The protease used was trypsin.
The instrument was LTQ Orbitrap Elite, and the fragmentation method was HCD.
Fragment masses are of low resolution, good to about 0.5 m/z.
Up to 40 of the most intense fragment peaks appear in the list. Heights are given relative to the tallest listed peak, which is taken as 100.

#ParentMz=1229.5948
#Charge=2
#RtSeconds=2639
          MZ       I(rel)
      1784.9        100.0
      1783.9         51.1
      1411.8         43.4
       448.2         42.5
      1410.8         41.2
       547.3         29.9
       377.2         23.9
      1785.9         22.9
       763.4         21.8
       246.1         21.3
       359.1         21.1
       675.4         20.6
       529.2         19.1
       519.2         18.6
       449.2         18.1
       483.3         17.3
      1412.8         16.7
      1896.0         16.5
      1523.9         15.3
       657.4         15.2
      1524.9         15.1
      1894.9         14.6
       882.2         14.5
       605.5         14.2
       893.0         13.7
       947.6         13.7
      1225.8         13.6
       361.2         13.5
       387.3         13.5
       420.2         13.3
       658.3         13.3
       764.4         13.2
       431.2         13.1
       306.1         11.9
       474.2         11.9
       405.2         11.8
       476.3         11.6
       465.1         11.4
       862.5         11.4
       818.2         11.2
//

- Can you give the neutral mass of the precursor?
  2457.175 Da, obtained as 2 × (m/z − 1.00728).

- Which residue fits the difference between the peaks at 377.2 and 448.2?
  gap=71.0; residue=alanine (A); residue mass=71.0

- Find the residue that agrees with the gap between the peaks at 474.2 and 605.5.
  Gap of 131.3 observed, consistent with residue mass 131.0 for methionine (M).

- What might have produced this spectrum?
  AASM[+15.9949]AVQPYIGESSSTVGTMIDVK
Conf.: 99%

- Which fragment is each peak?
  1783.9  y17
1411.8  y14 iso1
448.2  b5
1410.8  y14
547.3  b6
377.2  b4
763.4  y7
246.1  y2
359.1  b4-H2O
675.4  b7
529.2  b6-H2O
519.2  a6
1896.0  y18-NH3 iso1
1523.9  y15
657.4  b7-H2O
1524.9  y15 iso1
1894.9  y18-NH3
605.5  y5
947.6  y18-H2O(2+)
361.2  y3
420.2  a5
764.4  y7 iso1
474.2  y4
862.5  y8

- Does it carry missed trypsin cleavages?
  No.

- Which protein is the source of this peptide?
  Fluoroacetyl-CoA-specific thioesterase-like domain-containing protein (Ccel_0086, B8I4C0, Ruminiclostridium cellulolyticum), residues 44 to 67.

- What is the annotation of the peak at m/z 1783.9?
  Assignment for m/z 1783.9: y17, i.e. the last 17 residues (PYIGESSSTVGTMIDVK), charge 1+.

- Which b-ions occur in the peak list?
  b4, b5, b6 and b7.